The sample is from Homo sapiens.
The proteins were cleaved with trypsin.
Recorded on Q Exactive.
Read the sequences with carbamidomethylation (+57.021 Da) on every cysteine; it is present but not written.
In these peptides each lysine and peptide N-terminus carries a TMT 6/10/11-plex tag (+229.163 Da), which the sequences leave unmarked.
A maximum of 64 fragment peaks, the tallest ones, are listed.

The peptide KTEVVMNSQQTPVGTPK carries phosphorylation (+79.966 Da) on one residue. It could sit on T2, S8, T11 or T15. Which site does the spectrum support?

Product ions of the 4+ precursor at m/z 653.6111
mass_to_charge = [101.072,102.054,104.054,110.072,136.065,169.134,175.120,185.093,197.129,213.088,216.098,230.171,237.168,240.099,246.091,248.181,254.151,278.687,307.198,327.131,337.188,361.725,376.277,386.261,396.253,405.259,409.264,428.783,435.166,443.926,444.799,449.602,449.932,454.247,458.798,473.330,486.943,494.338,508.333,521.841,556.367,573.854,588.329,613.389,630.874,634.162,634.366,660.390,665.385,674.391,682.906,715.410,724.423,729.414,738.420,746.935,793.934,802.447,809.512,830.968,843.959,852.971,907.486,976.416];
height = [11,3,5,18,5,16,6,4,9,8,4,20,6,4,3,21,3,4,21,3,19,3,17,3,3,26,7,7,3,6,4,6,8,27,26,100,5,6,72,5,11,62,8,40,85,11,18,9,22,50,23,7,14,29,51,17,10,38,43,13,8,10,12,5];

The signal assigned to y6++ at 454.247, b11++ at 852.971 and y6 at 907.486 is compatible with T15 and not with T11. Evidence: b8++ at 674.391, b9++ at 738.420 and b10++ at 802.447. Fits T15. Does not fit S8. The signal assigned to b5++ at 508.333, b6++ at 573.854 and b7++ at 630.874 is compatible with T15 and not with T2. Result: site T15, KTEVVMNSQQTPVGT(+79.97)PK.

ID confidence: 0.99
Peak annotations: Q immonium 101.072, E immonium 102.054, M immonium 104.054, int(PV-CO) 169.134, int(PV) 197.129, int(SQ) 216.098, whole tag 230.171, y2++ 237.168, int(MN) 246.091, int(PVG) 254.151, y3-H3PO4++ 278.687, y4-H3PO4++ 307.198, y1 376.277, y6-H3PO4++ 405.259, b3++ 409.264, int(PVGT(+79.97)) 435.166, y6++ 454.247, b4++ 458.798, y2 473.330, b5++ 508.333, y3-H3PO4 556.367, b6++ 573.854, y4-H3PO4 613.389, b7++ 630.874, b8-H2O++ 665.385, b8++ 674.391, b9-H2O++ 729.414, b9++ 738.420, b10-NH3++ 793.934, b10++ 802.447, y6-H3PO4 809.512, b11++ 852.971, y6 907.486